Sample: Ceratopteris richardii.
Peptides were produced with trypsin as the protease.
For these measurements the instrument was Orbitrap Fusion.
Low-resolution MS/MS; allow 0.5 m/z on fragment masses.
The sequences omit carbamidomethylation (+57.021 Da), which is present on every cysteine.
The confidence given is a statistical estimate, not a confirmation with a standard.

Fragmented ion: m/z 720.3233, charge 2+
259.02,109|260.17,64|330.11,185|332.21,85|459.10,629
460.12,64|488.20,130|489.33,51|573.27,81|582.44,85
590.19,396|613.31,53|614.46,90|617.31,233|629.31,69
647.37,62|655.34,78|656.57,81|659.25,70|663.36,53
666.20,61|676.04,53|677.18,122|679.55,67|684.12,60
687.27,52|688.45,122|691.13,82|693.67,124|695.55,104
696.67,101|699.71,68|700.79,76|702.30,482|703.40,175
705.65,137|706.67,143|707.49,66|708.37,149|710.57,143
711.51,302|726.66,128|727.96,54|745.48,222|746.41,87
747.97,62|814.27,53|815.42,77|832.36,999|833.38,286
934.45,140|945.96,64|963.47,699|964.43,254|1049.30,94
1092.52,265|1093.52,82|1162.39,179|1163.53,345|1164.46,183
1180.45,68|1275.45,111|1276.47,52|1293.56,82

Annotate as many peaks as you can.
260.17 [y2 +LK] | 488.20 [y4 +DI] | 617.31 [y5 +E] | 745.48 [y6 +Q] | 832.36 [y7 +S] | 963.47 [y8 +M] | 1092.52 [y9 +E] | 1163.53 [y10 +A] | 582.44 [y10^2+] | 1180.45 [b10] | 815.42 [y7-NH3] | 573.27 [y10-H2O^2+] | 259.02 [b2-H2O] | 330.11 [b3-H2O] | 459.10 [b4-H2O] | 590.19 [b5-H2O] | 677.18 [b6-H2O] | 1049.30 [b9-H2O] | 1162.39 [b10-H2O] | 1275.45 [b11-H2O] | 1293.56 [b11 or y11-NH3] | 711.51 [precursor-H2O^2+] | 489.33 [y4 13C] | 746.41 [y6 13C] | 833.38 [y7 13C] | 964.43 [y8 13C] | 1093.52 [y9 13C] | 1164.46 [y10 13C]

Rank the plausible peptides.
EM(ox)AEMSQEDILK
Confidence: confident, 99%

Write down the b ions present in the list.
b10.